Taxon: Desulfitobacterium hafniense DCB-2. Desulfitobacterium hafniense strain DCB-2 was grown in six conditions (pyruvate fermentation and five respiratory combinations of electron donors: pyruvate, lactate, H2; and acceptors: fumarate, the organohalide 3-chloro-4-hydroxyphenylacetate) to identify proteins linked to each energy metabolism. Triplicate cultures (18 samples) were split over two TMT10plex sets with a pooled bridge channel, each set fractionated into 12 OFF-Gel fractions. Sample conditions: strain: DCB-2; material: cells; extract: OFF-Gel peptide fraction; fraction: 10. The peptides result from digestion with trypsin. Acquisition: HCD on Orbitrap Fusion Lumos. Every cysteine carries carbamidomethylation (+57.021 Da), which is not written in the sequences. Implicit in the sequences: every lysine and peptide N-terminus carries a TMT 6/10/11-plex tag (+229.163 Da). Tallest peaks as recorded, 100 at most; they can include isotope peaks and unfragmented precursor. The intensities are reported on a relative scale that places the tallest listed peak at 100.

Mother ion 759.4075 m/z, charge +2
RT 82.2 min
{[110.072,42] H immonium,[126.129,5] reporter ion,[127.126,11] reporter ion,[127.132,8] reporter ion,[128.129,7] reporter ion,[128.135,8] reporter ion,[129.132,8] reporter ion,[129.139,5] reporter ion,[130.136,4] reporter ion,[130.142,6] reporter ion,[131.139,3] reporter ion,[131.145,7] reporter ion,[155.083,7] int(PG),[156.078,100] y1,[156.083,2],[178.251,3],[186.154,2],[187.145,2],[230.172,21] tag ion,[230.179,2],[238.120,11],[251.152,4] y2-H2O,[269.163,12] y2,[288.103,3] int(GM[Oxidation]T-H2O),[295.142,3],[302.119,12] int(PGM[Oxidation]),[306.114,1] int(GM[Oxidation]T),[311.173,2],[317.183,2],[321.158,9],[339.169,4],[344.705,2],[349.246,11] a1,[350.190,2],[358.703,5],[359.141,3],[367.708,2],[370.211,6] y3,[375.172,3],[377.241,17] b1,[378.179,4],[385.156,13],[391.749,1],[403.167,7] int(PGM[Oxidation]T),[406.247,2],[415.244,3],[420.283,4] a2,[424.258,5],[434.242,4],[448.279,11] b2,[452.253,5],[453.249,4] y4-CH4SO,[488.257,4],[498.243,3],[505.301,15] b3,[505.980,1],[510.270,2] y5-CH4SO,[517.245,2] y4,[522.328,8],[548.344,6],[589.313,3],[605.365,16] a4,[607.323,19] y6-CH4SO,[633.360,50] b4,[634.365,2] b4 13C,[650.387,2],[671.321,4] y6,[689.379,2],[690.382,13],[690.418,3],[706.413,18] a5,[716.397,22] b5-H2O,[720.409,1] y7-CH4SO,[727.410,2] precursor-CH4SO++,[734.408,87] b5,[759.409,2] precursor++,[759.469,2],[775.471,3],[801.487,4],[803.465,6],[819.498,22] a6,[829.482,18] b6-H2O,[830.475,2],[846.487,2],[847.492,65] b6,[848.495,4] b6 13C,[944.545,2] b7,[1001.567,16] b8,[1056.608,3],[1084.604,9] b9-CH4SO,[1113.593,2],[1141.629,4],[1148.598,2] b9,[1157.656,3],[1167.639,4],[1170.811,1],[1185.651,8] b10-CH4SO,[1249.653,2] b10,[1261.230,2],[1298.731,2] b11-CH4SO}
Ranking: {"FAGQTLPGM[Oxidation]TLH": 0.99}
Modifications: oxidation on M9
Molecular formula: C65[13C]4H109N16[15N]O19S
Calculated monoisotopic mass: 1516.7911 Da
Mass error: +6.2 ppm
Matched intensity: 80%
Source protein: Extracellular solute-binding protein family 5 (Dhaf_0035, B8FXZ9)
Position in protein: 253-264
Cleavage: one end was not made by the enzyme